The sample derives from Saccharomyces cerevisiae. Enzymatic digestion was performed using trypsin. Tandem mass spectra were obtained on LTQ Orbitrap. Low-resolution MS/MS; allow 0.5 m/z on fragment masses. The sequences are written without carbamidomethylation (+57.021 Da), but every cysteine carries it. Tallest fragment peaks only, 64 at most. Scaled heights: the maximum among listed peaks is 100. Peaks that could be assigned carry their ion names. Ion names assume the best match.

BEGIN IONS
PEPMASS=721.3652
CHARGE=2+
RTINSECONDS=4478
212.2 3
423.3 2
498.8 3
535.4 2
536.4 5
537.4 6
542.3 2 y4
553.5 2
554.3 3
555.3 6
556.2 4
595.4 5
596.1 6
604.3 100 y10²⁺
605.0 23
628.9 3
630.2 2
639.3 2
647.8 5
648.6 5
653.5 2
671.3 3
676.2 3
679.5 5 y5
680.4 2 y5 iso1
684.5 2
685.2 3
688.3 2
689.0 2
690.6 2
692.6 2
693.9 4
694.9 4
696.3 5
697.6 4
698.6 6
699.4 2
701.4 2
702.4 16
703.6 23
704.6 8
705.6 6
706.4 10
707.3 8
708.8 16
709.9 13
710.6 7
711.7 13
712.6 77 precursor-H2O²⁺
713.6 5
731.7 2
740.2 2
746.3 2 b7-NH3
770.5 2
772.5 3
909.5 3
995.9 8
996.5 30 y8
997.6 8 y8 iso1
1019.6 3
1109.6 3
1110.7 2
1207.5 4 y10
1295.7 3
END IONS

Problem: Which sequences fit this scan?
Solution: FSPNPGYHLFEK[Label:13C(6)]
Confidence: 98%
Other candidates: none close